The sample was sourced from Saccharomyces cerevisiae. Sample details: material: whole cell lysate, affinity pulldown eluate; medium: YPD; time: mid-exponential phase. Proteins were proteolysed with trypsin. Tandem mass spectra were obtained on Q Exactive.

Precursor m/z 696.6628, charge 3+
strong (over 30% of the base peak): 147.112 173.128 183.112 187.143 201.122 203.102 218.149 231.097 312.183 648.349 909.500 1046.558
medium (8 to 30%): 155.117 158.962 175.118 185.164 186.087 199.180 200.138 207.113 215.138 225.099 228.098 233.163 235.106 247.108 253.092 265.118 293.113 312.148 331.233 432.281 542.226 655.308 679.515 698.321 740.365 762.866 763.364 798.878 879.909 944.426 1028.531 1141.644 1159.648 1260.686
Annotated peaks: [(147.112, "y1 +K"), (218.149, "y2 +A"), (331.233, "y3 +I"), (432.281, "y4 +T"), (909.500, "y8"), (1046.558, "y9 +H"), (1159.648, "y10 +I"), (1260.686, "y11 +T"), (762.866, "y13 2+ +C[+45.9877]D"), (879.909, "y15 2+ +YA"), (944.426, "y16 2+ +E"), (201.122, "b2 +VT"), (200.138, "y2-H2O"), (183.112, "b2-H2O"), (173.128, "a2"), (187.143, "TI-CO internal"), (203.102, "TE-CO internal"), (207.113, "YA-CO internal"), (215.138, "TI internal"), (225.099, "HS internal"), (231.097, "TE internal"), (235.106, "YA internal"), (265.118, "EY-CO internal"), (293.113, "EY internal"), (763.364, "y13 2+ M+1")]
Suggested sequence: VTEYAC[+45.9877]DTIHSNYLTIAK 99%
Elemental formula: C91H142N22O30S2; Calculated mass: 2086.9704 Da; Precursor error: -1.8 ppm; Backbone bonds with an ion: 11 of 17; Protein's organism: Saccharomyces cerevisiae; Neutral mass: 2086.967 Da; Order taken from the database: V1-T2, Y4-A5, C6-D7, S11-L14